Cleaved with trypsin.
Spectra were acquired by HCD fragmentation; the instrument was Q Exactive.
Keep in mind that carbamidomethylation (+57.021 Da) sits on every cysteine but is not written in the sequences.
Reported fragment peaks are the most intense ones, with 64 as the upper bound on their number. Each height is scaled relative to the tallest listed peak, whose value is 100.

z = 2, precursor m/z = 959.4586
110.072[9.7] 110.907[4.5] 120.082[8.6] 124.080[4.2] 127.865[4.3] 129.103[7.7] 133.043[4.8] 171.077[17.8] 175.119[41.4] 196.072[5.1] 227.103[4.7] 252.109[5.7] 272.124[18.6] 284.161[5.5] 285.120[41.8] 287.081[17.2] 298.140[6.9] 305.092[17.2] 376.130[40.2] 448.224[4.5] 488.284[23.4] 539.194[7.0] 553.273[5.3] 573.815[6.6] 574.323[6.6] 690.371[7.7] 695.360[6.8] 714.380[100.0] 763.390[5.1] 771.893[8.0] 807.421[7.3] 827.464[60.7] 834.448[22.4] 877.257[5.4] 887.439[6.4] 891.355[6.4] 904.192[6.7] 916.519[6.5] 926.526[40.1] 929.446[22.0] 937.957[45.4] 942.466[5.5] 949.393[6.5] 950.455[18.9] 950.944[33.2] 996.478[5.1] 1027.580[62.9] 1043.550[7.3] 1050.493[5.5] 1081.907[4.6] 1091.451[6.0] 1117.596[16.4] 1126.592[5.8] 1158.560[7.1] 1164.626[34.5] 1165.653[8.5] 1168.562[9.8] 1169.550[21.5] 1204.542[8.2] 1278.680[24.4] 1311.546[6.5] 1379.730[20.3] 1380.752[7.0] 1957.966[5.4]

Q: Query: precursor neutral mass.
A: First m/z − 1.00728, then × 2: 1916.903 Da.

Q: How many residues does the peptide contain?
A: The peptide has 16 residues.

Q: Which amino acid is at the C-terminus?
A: Arginine, written R.

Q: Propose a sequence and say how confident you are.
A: [+43.0058]-TCAYTNHTVLPEALER
Estimated probability: 90%

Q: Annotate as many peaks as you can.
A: 110.07 immonium H | 133.04 immonium C(cam) | 175.12 y1 | 227.10 internal PE | 252.11 internal NH | 287.08 b2-H2O | 298.14 internal PEA | 305.09 b2 | 376.13 b3 | 488.28 y4 | 539.19 b4 | 573.82 y10-H2O^2 | 690.37 y12^2 | 714.38 y6 | 763.39 y13-NH3^2 | 771.89 y13^2 | 807.42 y14^2 | 827.46 y7 | 887.44 y15^2 | 926.53 y8 | 950.46 prec-H2O^2 | 950.94 prec-NH3^2 | 1027.58 y9 | 1091.45 b9 | 1164.63 y10 | 1204.54 b10 | 1278.68 y11 | 1379.73 y12

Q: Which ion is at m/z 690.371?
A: The peak at m/z 690.371 comes from y12^2, that is, the last 12 residues (TNHTVLPEALER), charge 2+.